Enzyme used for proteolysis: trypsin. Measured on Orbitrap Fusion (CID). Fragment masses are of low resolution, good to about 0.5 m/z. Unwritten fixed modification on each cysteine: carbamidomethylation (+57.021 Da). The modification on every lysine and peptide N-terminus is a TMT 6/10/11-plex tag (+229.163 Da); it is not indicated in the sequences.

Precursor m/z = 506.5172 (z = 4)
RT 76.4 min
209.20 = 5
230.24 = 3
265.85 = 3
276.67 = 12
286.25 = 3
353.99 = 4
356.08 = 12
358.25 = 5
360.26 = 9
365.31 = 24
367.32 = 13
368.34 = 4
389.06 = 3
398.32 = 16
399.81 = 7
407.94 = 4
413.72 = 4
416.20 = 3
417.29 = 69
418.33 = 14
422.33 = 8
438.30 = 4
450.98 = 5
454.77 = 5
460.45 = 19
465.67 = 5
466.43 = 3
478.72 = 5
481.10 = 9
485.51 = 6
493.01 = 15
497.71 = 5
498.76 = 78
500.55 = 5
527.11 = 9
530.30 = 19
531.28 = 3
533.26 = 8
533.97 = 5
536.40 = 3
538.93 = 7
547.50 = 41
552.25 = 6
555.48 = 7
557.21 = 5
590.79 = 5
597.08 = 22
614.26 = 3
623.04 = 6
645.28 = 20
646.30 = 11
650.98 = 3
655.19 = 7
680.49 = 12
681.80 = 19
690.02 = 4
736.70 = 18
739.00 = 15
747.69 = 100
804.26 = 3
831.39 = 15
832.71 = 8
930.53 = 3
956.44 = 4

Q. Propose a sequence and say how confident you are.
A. HANYQLHVWDIGGQR
Match confidence: secure, 99%

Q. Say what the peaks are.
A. b3(2+) 276.67 | b4(2+) 358.25 | y3 360.26 | b7(3+) 365.31 | b1 367.32 | b1 M+1 368.34 | b8(3+) 398.32 | y7(2+) 416.20 | y4 417.29 | y4 M+1 418.33 | b5(2+) 422.33 | b2 438.30 | b9(3+) 460.45 | b10(3+) 498.76 | y5 530.30 | y5 M+1 531.28 | b7(2+) 547.50 | b3 552.25 | y10(2+) 590.79 | b8(2+) 597.08 | y6 645.28 | b9(2+) 690.02 | y12(2+) 736.70 | b10(2+) 747.69 | y7 831.39 | b12(2+) 832.71 | y8 930.53 | b6 956.44

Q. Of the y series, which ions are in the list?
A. y3, y4, y5, y6, y7, y8, y10 and y12.

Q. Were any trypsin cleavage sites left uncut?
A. Zero.

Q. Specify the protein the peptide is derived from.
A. ADP-ribosylation factor 1 (PAPYR_255, A0ABQ8UV91), residues 57 to 71.